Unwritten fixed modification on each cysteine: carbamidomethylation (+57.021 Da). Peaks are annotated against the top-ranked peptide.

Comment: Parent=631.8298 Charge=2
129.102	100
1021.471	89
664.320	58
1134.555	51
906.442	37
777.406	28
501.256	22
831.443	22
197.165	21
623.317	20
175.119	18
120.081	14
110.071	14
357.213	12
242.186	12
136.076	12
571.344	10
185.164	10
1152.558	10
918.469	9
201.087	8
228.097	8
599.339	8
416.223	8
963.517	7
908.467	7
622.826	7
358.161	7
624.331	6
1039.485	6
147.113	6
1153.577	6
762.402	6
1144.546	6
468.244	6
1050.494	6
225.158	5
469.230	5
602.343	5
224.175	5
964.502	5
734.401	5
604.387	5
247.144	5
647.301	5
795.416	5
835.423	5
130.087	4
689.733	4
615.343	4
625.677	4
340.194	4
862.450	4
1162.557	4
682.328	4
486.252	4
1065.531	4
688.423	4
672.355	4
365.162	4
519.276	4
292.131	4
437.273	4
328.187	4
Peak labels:
175.119: y1 +R
501.256: y4 +GT[Dehydrated]W
664.320: y5 +Y
777.406: y6 +L
906.442: y7 +E
1021.471: y8 +D
1134.555: y9 +L
242.186: b2 +KL
357.213: b3 +D
486.252: b4 +E
599.339: b5 +L
762.402: b6 +Y
224.175: b2-H2O
225.158: b2-NH3
468.244: b4-H2O
469.230: b4-NH3
571.344: a5
622.826: parent-H2O^2
623.317: parent-NH3^2
358.161: int. LDE
136.076: immonium Y
Peptide call: KLDELYGT[Dehydrated]WR, strong
Modifications: dehydration on T8
Formula: C59H87N15O16
Cleavages seen: 7 of 9
Source protein: Large ribosomal subunit protein uL4 (RPL4, P36578)
Observed mass: 1261.645 Da

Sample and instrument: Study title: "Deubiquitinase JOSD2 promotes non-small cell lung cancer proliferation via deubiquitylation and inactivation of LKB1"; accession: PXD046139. Species: Homo sapiens. Sample conditions: material: cell lysate affinity pull-down. Enzymatic digestion was performed using trypsin. Instrument used: Q Exactive Plus. Fragmentation used: HCD.